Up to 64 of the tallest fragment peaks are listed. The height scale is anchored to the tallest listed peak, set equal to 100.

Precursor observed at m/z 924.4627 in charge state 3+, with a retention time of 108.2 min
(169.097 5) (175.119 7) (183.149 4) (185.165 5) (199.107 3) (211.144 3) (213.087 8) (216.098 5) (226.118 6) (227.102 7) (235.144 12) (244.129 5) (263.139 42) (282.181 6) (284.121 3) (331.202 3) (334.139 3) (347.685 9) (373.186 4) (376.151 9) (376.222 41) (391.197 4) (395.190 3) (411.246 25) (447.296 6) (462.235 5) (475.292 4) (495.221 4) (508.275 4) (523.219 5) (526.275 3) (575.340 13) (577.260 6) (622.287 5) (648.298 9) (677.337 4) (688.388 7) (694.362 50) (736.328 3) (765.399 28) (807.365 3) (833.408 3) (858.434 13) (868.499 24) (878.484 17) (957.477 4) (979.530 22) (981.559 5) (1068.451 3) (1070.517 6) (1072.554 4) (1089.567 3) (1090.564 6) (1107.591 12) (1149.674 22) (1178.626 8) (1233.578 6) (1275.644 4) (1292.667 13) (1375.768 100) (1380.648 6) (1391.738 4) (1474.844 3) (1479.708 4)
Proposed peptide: DKFADAPLPDYFVNAQTLAPADHVR, secure, 99%
Chemical formula: C126H187N33O38
Precursor mass error: -1.9 ppm
Cleavages seen: 19 of 24
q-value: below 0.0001
Protein match: Vitamin B12-dependent ribonucleotide reductase (SPO3194, Q5LNK9)
Position in protein: 481-505
Species: Ruegeria pomeroyi
Observed mass: 2770.366 Da
Peak annotations:
(169.097 5)(int. AP) (175.119 7)(y1+) (183.149 4)(int. PL-CO) (185.165 5)(?) (199.107 3)(?) (211.144 3)(int. PL) (213.087 8)(int. PD) (216.098 5)(?) (226.118 6)(b2-H2O+) (227.102 7)(b2-NH3+) (235.144 12)(?) (244.129 5)(b2+) (263.139 42)(?) (282.181 6)(int. APL) (284.121 3)(?) (331.202 3)(?) (334.139 3)(int. FAD) (347.685 9)(y6++) (373.186 4)(?) (376.151 9)(int. PDY) (376.222 41)(?) (391.197 4)(b3+) (395.190 3)(?) (411.246 25)(y3+) (447.296 6)(?) (462.235 5)(b4+) (475.292 4)(?) (495.221 4)(?) (508.275 4)(?) (523.219 5)(int. PDYF) (526.275 3)(y4+) (575.340 13)(?) (577.260 6)(b5+) (622.287 5)(int. PDYFV) (648.298 9)(b6+) (677.337 4)(y6-NH3+) (688.388 7)(?) (694.362 50)(y6+) (736.328 3)(int. PDYFVN) (765.399 28)(y7+) (807.365 3)(?) (833.408 3)(?) (858.434 13)(b8+) (868.499 24)(?) (878.484 17)(y8+) (957.477 4)(y17++) (979.530 22)(y9+) (981.559 5)(?) (1068.451 3)(?) (1070.517 6)(b10+) (1072.554 4)(?) (1089.567 3)(?) (1090.564 6)(y10-NH3+) (1107.591 12)(y10+) (1149.674 22)(?) (1178.626 8)(y11+) (1233.578 6)(b11+) (1275.644 4)(y12-NH3+) (1292.667 13)(y12+) (1375.768 100)(?) (1380.648 6)(b12+) (1391.738 4)(y13+) (1474.844 3)(?) (1479.708 4)(b13+)

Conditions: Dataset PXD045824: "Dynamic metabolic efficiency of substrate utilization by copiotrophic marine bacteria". Organisms in this study: Alteromonas macleodii and Ruegeria pomeroyi DSS-3. The sample: strain: DSS-3; material: cells; medium: glucose + acetate. Proteolysis was carried out with trypsin. The mass spectrometer used for acquisition was Orbitrap Fusion.